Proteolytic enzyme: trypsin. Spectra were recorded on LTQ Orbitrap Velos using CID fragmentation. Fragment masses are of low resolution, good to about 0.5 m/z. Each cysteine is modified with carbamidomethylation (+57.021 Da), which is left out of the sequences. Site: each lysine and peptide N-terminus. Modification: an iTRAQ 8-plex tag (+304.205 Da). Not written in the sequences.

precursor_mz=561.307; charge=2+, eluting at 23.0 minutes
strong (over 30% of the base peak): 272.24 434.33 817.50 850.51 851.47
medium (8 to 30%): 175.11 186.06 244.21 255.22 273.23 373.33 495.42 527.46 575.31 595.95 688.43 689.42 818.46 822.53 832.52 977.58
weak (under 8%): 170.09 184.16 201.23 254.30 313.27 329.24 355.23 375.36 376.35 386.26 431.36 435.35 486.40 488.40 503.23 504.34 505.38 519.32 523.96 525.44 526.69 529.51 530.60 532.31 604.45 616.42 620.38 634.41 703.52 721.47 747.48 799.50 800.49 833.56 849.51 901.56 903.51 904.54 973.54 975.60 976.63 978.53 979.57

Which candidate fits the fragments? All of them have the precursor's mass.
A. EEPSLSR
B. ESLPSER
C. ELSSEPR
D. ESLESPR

C. Matches among the b and y ions: 5 for A, 7 for B, 10 for C and 8 for D.

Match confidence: 0.99
Fragment matches: {"175.11": "y(1)", "254.30": "y(2)-18", "255.22": "y(2)-17", "272.24": "y(2)", "434.33": "b(1)", "435.35": "b(1)+i", "488.40": "y(4)", "519.32": "a(2)", "529.51": "b(2)-18", "575.31": "y(5)", "616.42": "b(3)-18", "634.41": "b(3)", "688.43": "y(6)", "689.42": "y(6)+i", "703.52": "b(4)-18", "721.47": "b(4)", "822.53": "a(5)", "832.52": "b(5)-18", "833.56": "b(5)-18+i", "850.51": "b(5)", "851.47": "b(5)+i"}